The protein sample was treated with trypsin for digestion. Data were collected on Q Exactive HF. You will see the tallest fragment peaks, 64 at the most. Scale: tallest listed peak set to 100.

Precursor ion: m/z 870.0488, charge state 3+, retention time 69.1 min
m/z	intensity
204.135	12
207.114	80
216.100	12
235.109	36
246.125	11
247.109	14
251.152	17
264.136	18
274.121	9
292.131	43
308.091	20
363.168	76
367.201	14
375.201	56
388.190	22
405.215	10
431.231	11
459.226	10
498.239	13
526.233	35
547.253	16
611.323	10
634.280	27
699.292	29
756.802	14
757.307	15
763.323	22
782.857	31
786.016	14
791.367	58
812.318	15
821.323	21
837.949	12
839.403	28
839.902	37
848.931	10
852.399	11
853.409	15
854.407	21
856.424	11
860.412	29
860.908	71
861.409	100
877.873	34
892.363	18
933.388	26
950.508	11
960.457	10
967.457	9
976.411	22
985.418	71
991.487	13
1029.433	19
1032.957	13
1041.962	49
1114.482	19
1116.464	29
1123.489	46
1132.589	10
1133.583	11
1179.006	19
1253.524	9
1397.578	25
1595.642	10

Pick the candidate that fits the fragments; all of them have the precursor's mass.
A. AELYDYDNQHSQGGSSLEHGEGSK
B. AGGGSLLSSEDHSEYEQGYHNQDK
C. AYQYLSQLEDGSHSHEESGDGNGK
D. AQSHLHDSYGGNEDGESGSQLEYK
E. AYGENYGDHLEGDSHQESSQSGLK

C; AYQYLSQLEDGSHSHEESGDGNGK. Matched b and y ion counts: 2 for A, 0 for B, 21 for C, 1 for D and 2 for E.

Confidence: 99%
Marked peaks: y2 204.135, a2 207.114, internal SQ 216.100, b2 235.109, internal YQ-28 264.136, internal YQ 292.131, b3 363.168, y4 375.201, internal QYL 405.215, a4 498.239, b4 526.233, y6 547.253, y7 634.280, y14^2 699.292, y15^2 756.802, y15^2+i 757.307, y8 763.323, y16-18^2 812.318, y16^2 821.323, b7 854.407, y17^2 877.873, y9 892.363, y18-17^2 933.388, y19-18^2 976.411, y19^2 985.418, y10 1029.433, y20-18^2 1032.957, y20^2 1041.962, y21-18^2 1114.482, y11 1116.464, y21^2 1123.489, y22-17^2 1179.006, y12 1253.524, y14 1397.578